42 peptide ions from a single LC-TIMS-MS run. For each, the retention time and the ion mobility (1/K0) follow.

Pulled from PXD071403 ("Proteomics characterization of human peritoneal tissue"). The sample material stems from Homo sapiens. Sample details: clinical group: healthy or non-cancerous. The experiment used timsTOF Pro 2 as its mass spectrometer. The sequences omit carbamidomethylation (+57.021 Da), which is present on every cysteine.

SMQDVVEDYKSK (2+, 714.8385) RT 26.4 min; 1/K0 = 1.025
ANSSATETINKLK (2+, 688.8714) RT 15.8 min; 1/K0 = 1.034
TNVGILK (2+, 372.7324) RT 16.6 min; 1/K0 = 0.745
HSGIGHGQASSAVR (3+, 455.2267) RT 3.9 min; 1/K0 = 0.769
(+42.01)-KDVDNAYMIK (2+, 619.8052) RT 30.8 min; 1/K0 = 0.951
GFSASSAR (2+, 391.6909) RT 5.6 min; 1/K0 = 0.759
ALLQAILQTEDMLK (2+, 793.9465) RT 83.7 min; 1/K0 = 1.092
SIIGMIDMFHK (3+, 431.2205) RT 68.9 min; 1/K0 = 0.786
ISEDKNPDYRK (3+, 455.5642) RT 4.4 min; 1/K0 = 0.756
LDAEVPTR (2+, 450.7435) RT 15.2 min; 1/K0 = 0.790
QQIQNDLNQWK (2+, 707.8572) RT 35.5 min; 1/K0 = 0.975
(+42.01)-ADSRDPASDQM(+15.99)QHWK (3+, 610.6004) RT 13.6 min; 1/K0 = 0.847
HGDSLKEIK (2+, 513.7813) RT 4.2 min; 1/K0 = 0.861
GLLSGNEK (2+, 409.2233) RT 11.1 min; 1/K0 = 0.755
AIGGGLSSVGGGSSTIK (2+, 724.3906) RT 28.4 min; 1/K0 = 0.989
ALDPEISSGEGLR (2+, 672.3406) RT 33.3 min; 1/K0 = 0.961
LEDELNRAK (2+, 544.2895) RT 7.7 min; 1/K0 = 0.878
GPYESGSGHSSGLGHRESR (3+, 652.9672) RT 4.8 min; 1/K0 = 0.909
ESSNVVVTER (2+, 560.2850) RT 8.9 min; 1/K0 = 0.842
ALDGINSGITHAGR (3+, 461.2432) RT 21.1 min; 1/K0 = 0.810
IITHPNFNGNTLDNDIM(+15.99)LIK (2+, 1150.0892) RT 60.0 min; 1/K0 = 1.273
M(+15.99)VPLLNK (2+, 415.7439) RT 20.3 min; 1/K0 = 0.773
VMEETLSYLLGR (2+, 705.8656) RT 69.3 min; 1/K0 = 1.016
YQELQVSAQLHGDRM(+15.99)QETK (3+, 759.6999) RT 20.4 min; 1/K0 = 0.946
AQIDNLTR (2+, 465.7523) RT 14.4 min; 1/K0 = 0.811
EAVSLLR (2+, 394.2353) RT 24.5 min; 1/K0 = 0.754
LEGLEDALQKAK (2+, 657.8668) RT 36.5 min; 1/K0 = 0.971
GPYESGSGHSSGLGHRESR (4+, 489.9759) RT 4.8 min; 1/K0 = 0.798
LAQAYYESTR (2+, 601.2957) RT 16.3 min; 1/K0 = 0.899
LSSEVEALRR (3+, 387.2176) RT 16.0 min; 1/K0 = 0.736
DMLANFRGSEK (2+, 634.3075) RT 32.0 min; 1/K0 = 0.913
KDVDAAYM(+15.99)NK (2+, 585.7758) RT 4.7 min; 1/K0 = 0.882
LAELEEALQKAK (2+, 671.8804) RT 37.8 min; 1/K0 = 0.995
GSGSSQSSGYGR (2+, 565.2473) RT 3.4 min; 1/K0 = 0.854
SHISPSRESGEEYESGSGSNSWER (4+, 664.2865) RT 17.0 min; 1/K0 = 0.835
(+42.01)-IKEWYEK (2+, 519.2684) RT 28.6 min; 1/K0 = 0.888
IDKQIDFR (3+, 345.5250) RT 16.4 min; 1/K0 = 0.724
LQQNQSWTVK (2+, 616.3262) RT 19.1 min; 1/K0 = 0.909
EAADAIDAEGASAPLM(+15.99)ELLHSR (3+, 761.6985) RT 65.6 min; 1/K0 = 1.005
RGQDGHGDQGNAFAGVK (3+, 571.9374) RT 7.4 min; 1/K0 = 0.854
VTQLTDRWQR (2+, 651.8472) RT 19.6 min; 1/K0 = 0.953
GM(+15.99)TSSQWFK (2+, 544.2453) RT 26.8 min; 1/K0 = 0.847